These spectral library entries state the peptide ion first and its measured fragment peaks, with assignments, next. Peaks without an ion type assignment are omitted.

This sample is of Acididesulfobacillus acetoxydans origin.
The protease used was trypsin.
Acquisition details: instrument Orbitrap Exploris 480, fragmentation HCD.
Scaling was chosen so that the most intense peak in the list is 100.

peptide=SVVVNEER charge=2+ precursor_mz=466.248
- (158.094,1) "y1-17"
- (159.114,88) "a2"
- (171.150,14) "internal-VV-28"
- (175.120,8) "y1"
- (187.109,46) "b2"
- (199.144,6) "internal-VV"
- (244.094,1) "internal-NE"
- (286.178,13) "b3"
- (287.137,1) "y2-17"
- (304.163,8) "y2"
- (313.189,1) "internal-VVN"
- (373.197,1) "y6(2+)"
- (433.204,3) "y3"
- (530.223,4) "y4-17"
- (547.250,47) "y4"
- (629.293,2) "y5-17"
- (646.318,64) "y5"
- (728.364,2) "y6-17"
- (745.387,100) "y6"
Conf.: 0.99

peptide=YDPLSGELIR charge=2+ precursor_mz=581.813
- (136.076,27) "imm Y"
- (173.130,4) "internal-LS-28"
- (175.120,11) "y1"
- (183.150,39) "internal-PL-28"
- (201.126,4) "internal-LS"
- (211.145,18) "internal-PL"
- (213.088,3) "internal-DP"
- (251.103,14) "a2"
- (279.099,13) "b2"
- (298.179,4) "internal-PLS"
- (401.290,4) "y3"
- (433.761,10) "y8-18(2+)"
- (442.766,61) "y8(2+)"
- (500.276,3) "y9(2+)"
- (587.354,20) "y5"
- (674.387,100) "y6"
- (787.470,34) "y7"
- (884.524,56) "y8"
- (999.559,3) "y9"
Conf.: 0.99

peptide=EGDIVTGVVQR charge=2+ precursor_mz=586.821
- (101.071,14) "imm Q"
- (102.055,5) "a1"
- (129.103,18) "internal-GV-28"
- (157.098,12) "internal-GV"
- (169.061,4) "b2-18"
- (175.120,16) "y1"
- (201.124,8) "internal-VT"
- (258.144,4) "internal-VTG"
- (284.090,17) "b3-18"
- (302.100,24) "b3"
- (303.176,5) "y2"
- (387.189,15) "a4"
- (397.173,9) "b4-18"
- (402.250,8) "y3"
- (415.183,6) "b4"
- (485.271,5) "y9-17(2+)"
- (558.338,35) "y5"
- (577.820,8) "precursor-18(2+)"
- (659.386,100) "y6"
- (758.455,74) "y7"
- (871.550,10) "y8"
Conf.: 0.99